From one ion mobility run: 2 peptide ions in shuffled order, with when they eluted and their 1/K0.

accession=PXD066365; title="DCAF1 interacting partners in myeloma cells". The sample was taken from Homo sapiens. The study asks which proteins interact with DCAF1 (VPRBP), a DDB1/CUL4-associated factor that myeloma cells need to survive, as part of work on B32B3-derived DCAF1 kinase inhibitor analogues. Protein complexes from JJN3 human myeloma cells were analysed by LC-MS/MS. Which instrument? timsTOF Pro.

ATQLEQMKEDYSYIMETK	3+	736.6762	89.0	0.951
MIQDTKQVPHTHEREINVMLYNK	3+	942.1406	109.5	1.217